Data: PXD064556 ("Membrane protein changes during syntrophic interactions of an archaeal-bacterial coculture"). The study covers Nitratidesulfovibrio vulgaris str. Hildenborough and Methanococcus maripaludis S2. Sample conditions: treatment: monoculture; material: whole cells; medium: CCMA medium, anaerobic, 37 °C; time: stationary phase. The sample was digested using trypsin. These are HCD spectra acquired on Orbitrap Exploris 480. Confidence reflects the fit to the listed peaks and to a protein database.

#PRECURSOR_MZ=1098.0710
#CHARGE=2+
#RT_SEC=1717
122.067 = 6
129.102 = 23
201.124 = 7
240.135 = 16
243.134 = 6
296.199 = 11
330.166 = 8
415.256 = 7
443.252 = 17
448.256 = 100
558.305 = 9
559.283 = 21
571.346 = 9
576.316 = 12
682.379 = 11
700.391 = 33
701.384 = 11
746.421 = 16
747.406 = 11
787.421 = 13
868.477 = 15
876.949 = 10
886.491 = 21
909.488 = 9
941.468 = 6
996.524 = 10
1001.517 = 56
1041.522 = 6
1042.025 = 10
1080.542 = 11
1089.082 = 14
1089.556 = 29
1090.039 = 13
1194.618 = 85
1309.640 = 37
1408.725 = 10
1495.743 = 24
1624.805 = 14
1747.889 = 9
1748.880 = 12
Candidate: ISLEKESVDPTSYGIQPGFK [almost certain]
Molecular formula: C99H155N23O33 | Calculated monoisotopic mass: 2194.1158 Da | Precursor error: +5.3 ppm | Backbone bonds with an ion: 14 of 19 | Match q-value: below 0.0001 | Protein: dolichyl-phosphooligosaccharide-protein glycotransferase (MMP1424, Q6LXC8) | Protein positions: 821-840
Explained peaks:
  448.256 y4
  1194.618 y11
  1001.517 b9
  1309.640 y12
  700.391 b6
  1089.556 parent-NH3 2+
  1495.743 y14
  129.102 y1-H2O
  886.491 b8
  559.283 y5-NH3
  443.252 b4
  746.421 y7
  868.477 b8-H2O
  1624.805 y15
  787.421 b7
  1748.880 b16 M+1
  576.316 y5
  682.379 b6-H2O
  296.199 b3-H2O
  876.949 y16 2+
  996.524 y9
  1042.025 y19 2+ M+1
  1408.725 y13
  571.346 b5
  909.488 y8
  1747.889 b16
  330.166 int(SLE)
  415.256 a4
  201.124 b2
  941.468 y17 2+
  1041.522 y19 2+
  243.134 int(LE)